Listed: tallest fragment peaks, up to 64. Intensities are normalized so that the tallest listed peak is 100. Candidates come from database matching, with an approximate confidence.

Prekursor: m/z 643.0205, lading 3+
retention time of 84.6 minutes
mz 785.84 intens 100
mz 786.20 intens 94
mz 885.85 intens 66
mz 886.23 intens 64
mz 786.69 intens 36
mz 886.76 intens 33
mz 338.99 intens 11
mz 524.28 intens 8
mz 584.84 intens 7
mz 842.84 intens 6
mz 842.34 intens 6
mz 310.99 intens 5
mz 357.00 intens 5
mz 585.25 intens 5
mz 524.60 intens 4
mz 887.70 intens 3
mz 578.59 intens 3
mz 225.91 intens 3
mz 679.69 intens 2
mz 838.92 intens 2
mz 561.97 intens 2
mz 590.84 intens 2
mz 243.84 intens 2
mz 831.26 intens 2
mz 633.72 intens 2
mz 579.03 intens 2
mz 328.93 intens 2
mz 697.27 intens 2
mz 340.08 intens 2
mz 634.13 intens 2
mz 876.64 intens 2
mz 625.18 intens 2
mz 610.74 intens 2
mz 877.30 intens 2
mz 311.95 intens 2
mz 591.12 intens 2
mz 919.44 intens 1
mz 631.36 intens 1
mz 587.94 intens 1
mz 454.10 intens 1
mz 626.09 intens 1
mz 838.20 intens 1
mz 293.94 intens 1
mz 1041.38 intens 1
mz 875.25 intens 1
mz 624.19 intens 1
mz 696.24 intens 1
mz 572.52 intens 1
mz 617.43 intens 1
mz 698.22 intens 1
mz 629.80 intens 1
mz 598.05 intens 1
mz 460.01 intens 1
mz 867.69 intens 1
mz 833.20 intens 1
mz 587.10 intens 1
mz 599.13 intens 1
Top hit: GVSLPDTLLGVGALTDKDR
ID confidence: 99%
Other possibilities: -
PTMs: none; Formula: C83H143N23O29; Monoisotopic mass: 1926.0422 Da; Mass error: -1.3 ppm; Share of listed intensity explained: 35%; Backbone bonds with an ion: 4 of 18; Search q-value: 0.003; Precursor neutral mass: 1926.040 Da; Residues the ladder does not order: G1-V2, P5-A13, L14-R19
Ions assigned:
- 524.60: y15+++
- 590.84: b13++
- 785.84: y15++
- 842.84: y16++
- 885.85: y17++

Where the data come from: Species sampled: Rhizobium cf. leguminosarum. Sample details: material: whole cell lysate; treatment: sulfoquinovose. The protein sample was treated with trypsin for digestion. Note that the data were acquired on LTQ Orbitrap Elite with CID fragmentation. Low-resolution MS/MS; allow 0.5 m/z on fragment masses.